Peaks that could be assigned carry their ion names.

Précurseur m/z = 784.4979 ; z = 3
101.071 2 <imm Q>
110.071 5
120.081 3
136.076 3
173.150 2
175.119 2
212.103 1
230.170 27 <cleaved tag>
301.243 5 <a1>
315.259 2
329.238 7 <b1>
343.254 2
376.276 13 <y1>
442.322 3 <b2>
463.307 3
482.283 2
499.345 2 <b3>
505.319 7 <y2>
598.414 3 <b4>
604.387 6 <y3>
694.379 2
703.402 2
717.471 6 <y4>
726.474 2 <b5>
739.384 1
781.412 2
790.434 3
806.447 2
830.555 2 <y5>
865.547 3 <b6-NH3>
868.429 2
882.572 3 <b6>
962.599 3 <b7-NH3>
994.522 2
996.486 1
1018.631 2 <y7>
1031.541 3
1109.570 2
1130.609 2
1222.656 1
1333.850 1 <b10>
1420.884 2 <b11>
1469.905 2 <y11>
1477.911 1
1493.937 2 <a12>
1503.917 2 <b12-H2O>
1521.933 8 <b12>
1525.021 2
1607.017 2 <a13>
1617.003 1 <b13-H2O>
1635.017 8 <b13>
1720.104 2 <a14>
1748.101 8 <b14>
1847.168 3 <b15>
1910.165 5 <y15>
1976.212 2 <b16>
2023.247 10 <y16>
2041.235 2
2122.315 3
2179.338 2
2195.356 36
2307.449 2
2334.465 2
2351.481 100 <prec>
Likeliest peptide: [TMT6plex]-VLGVQRPLLQSTIIVEK[TMT6plex]
Reliability: very high
Calculated mass: 2350.4717 Da
Mass error: +0.1 ppm
Matched intensity: 72%
Backbone bonds with an ion: 13 of 16
Protein match: Exocyst complex component 4 (EXOC4, Q96A65)
Protein positions: 569-585
Measured neutral mass: 2350.472 Da

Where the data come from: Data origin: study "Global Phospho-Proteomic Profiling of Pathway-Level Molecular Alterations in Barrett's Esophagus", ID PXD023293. Derived from Homo sapiens. The digesting enzyme was trypsin. The instrument was Q Exactive HF-X. These are deconvoluted peaks, so an ion of higher charge, the precursor included, can appear at its 1+ m/z.